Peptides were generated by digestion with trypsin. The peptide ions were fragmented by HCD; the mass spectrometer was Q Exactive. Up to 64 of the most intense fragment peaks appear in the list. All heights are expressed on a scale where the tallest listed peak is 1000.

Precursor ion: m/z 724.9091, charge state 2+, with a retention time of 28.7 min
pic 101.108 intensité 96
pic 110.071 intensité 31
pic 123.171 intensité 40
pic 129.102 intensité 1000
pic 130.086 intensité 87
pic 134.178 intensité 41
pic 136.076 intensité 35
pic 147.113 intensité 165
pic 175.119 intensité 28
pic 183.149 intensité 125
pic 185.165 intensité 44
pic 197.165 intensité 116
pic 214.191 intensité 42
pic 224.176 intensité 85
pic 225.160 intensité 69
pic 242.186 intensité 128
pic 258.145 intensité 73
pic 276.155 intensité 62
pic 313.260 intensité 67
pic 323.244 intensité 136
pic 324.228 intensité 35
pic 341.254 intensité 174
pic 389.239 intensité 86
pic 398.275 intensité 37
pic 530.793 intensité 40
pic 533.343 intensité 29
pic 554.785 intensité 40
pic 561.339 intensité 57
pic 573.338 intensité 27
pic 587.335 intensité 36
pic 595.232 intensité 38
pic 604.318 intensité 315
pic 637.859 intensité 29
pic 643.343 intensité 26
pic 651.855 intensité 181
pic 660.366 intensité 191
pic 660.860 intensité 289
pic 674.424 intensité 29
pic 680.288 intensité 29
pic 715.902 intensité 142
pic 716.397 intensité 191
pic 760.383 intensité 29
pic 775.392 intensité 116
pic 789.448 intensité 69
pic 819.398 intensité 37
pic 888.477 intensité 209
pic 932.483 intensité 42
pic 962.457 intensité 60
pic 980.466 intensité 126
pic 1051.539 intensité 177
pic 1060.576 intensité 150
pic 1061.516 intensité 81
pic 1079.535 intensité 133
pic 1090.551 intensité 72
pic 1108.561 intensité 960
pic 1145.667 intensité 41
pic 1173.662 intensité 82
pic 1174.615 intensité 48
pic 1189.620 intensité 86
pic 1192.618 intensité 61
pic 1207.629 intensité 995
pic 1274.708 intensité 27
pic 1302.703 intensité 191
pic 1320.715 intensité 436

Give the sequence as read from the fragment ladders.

Neutral precursor mass: 1447.804 Da, from m/z 724.9091 at charge 2+.

y ladder, read from the C-terminal end, beginning with water plus a proton (19.018):
y1 147.113: +128.095 = K
y2 276.155: +129.042 = E
y3 389.239: +113.084 = L/I
y5 660.366: +271.127 = possibly D + R
y6 775.392: +115.026 = D
y7 888.477: +113.085 = L/I
y8 1051.539: +163.062 = Y
y9 1108.561: +57.022 = G
y10 1207.629: +99.068 = V
y11 1320.715: +113.086 = L/I
Difference between MH+ and the last y ion: 128.10 = K

From a start of one proton (1.007), the b ions read from the N-terminal end:
b2 242.186: +241.179 = possibly K + L/I
b3 341.254: +99.068 = V
b4 398.275: +57.021 = G
b5 561.339: +163.064 = Y
b6 674.424: +113.085 = L/I
b7 789.448: +115.024 = D
b9 1060.576: +271.128 = possibly D + R
b10 1173.662: +113.086 = L/I
b11 1302.703: +129.041 = E
The gap from the last b ion to the whole peptide (MH+, less water) is 128.10, which corresponds to K

From these steps alone: KLVGYLD{271.128}LEK. Leu and Ile weigh the same, so both are written L.

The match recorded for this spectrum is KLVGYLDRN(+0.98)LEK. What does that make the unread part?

RN(+0.98) weighs 271.128, for the gap of 271.128.
The whole peptide comes to 1447.803 Da, against 1447.804 measured.

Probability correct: 99%
Ions assigned: 129.102 is y1-18 | 1207.629 is y10 | 1108.561 is y9 | 1320.715 is y11 | 604.318 is y10^2+ | 660.860 is y11^2+ | 888.477 is y7 | 1302.703 is b11 | 716.397 is precursor-17^2+ | 660.366 is y5 | 651.855 is b11^2+ | 1051.539 is y8 | 341.254 is b3 | 147.113 is y1 | 1060.576 is b9 | 715.902 is precursor-18^2+ | 323.244 is b3-18 | 242.186 is b2 | 775.392 is y6 | 101.108 is a1 | 130.086 is y1-17 | 389.239 is y3 | 1189.620 is y10-18 | 224.176 is b2-18 | 1173.662 is b10 | 258.145 is y2-18 | 1090.551 is y9-18 | 225.160 is b2-17 | 789.448 is b7 | 313.260 is a3 | 276.155 is y2 | 561.339 is b5 | 214.191 is a2 | 1145.667 is a10 | 530.793 is b9^2+ | 554.785 is y9^2+ | 398.275 is b4 | 587.335 is b10^2+ | 324.228 is b3-17 | 136.076 is Imm-Y | 674.424 is b6 | 533.343 is a5 | 1274.708 is a11 | 643.343 is y5-17